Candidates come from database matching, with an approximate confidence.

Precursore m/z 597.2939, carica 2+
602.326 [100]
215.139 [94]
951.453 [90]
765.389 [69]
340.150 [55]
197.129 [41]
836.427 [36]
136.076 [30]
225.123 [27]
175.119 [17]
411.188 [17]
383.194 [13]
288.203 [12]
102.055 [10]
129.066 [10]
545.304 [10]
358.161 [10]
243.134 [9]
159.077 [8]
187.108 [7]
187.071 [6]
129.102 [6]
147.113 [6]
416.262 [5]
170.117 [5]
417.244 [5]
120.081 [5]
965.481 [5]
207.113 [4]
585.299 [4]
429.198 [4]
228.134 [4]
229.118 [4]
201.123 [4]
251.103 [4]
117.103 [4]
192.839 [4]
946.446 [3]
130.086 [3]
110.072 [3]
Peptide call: EIDAYGQQ[Deamidated]LR
Chance of being right: 60%
Lower-ranked matches: EIDAYGQ[Deamidated]QLR [40%]
Precursor neutral mass: 1192.573 Da
Peaks accounted for for the leading candidate:
175.119 → y1
288.203 → y2
417.244 → y3
545.304 → y4
602.326 → y5
765.389 → y6
836.427 → y7
951.453 → y8
243.134 → b2
358.161 → b3
429.198 → b4
585.299 → y5-NH3
225.123 → b2-H2O
340.150 → b3-H2O
411.188 → b4-H2O
102.055 → a1
215.139 → a2
159.077 → int(DA-CO)
187.071 → int(DA)
201.123 → int(ID-CO)
229.118 → int(ID)
136.076 → imm. Y

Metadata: The origin of the sample is Homo sapiens. Recorded for this sample: material: saliva; clinical group: healthy; fraction: 6. Proteolytic enzyme: trypsin. Fragment ions were generated by HCD.